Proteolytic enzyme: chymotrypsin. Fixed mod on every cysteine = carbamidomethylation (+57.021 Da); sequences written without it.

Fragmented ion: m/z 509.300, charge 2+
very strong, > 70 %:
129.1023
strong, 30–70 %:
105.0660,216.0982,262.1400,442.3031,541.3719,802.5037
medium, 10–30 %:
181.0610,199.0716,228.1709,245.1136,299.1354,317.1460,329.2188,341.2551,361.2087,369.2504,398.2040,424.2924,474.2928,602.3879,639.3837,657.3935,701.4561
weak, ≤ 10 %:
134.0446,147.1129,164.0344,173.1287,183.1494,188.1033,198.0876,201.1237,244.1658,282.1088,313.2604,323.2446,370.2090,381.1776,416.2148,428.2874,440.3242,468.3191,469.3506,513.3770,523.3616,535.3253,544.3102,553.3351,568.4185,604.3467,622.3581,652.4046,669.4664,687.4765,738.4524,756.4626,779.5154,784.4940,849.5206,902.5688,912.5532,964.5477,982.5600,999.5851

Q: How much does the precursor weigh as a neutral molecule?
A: Subtract 1.00728 from the m/z and multiply the result by 2: 1016.585 Da.

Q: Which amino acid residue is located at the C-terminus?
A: Aspartate, D.

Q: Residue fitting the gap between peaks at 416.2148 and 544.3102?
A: The residue matching the gap of 128.0954 is lysine (K), residue mass 128.0950.

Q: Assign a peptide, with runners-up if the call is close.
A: SQTVKIVKD (99%)

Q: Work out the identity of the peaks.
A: 134.04 = y1, 173.13 = internal-TV-CO, 188.10 = a2, 198.09 = b2-H2O, 199.07 = b2-NH3, 201.12 = internal-TV, 216.10 = b2, 228.17 = internal-VK, 245.11 = y2-NH3, 262.14 = y2, 299.14 = b3-H2O, 317.15 = b3, 329.22 = internal-TVK, 341.26 = internal-VKI, 361.21 = y3, 398.20 = b4-H2O, 416.21 = b4, 440.32 = internal-VKIV, 442.30 = internal-TVKI, 469.35 = internal-KIVK, 474.29 = y4, 544.31 = b5, 602.39 = y5, 639.38 = b6-H2O, 657.39 = b6, 701.46 = y6, 738.45 = b7-H2O, 756.46 = b7, 784.49 = y7-H2O, 802.50 = y7, 912.55 = y8-H2O

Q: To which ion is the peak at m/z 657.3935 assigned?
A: The peak at m/z 657.3935 is assigned to b6, which represents the first 6 residues (SQTVKI), charge 1+.